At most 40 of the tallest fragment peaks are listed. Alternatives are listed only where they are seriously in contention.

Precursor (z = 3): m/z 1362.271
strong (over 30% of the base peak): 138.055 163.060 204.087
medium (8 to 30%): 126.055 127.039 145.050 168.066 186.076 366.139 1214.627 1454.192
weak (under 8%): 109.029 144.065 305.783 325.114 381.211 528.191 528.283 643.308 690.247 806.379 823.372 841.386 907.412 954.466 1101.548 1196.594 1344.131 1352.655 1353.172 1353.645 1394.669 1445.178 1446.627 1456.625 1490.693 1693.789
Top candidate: ELC[+57.0215]TISHIFIPAMGN[+1378.4757]ITYDFSFK with an M+2 precursor - 0.90
Mods: carbamidomethylation on C3 and an N-glycan of composition HexNAc2Hex6 on N15; Chemical formula: C177H272N30O75S2; Matched intensity: 71%; Taxon: Homo sapiens; Measured neutral mass: 4083.791 Da (M+2 peak); Residues the ladder does not order: E1-H7, P11-I16, S21-K23
Annotation: y3 +SFK (381.211), y4 +F (528.283), y5 +D (643.308), y6 +Y (806.379), y7 +T (907.412), y13 (1490.693), b7 (841.386), b8 +I (954.466), b9 +F (1101.548), b10 +I (1214.627), b7-H2O (823.372), b10-H2O (1196.594), ox HexNAc fragment (138.055), ox HexNAc fragment (144.065), ox HexNAc-2H2O (168.066), ox HexNAc-H2O (186.076), ox HexNAc (204.087), ox HexHexNAc (366.139), ox Hex2HexNAc (528.191), Y0++ (1352.655), Y1++ (1454.192)

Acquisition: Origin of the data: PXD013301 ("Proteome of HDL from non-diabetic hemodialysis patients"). The sample material stems from Homo sapiens. Sample conditions: material: HDL from plasma; clinical group: hemodialysis, non-diabetic. Proteolysis was carried out with trypsin. Mass spectrometer used: Q Exactive.